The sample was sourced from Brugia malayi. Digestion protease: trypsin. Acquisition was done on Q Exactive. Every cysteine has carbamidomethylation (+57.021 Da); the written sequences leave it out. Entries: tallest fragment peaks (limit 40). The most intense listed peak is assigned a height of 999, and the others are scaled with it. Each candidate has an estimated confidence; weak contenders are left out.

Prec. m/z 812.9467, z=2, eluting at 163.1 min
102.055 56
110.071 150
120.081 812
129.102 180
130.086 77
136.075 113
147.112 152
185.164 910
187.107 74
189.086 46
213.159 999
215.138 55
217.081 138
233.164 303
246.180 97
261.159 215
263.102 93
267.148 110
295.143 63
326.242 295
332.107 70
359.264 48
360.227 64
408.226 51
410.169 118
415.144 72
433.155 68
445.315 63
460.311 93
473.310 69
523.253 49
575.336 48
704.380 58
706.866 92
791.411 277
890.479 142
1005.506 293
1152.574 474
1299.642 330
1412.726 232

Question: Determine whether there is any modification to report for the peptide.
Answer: Negative.

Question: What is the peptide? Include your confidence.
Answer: LVLFFDVSEDTLVK
ID confidence: 0.99

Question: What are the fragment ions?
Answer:
mz,ion
102.055,imm. E
120.081,imm. F
129.102,y_1-H2O
130.086,y_1-NH3
147.112,y_1
185.164,a_2
187.107,internal VS
189.086,internal SE-CO
213.159,b_2
215.138,internal TL
217.081,internal SE
233.164,internal LF-CO
246.180,y_2
261.159,internal LF
263.102,internal FD
267.148,internal FF-CO
295.143,internal FF
326.242,b_3
332.107,internal SED
359.264,y_3
360.227,internal VLF
408.226,internal LFF
410.169,internal FFD
433.155,internal SEDT
445.315,a_4
460.311,y_4
473.310,b_4
523.253,internal LFFD
575.336,y_5
704.380,y_6
706.866,y_12^2+
791.411,y_7
890.479,y_8
1005.506,y_9
1152.574,y_10
1299.642,y_11
1412.726,y_12

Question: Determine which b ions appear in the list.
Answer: b2, b3 and b4.

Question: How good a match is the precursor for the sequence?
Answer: The calculated m/z equals 812.9453; accordingly, the error equals +1.8 ppm.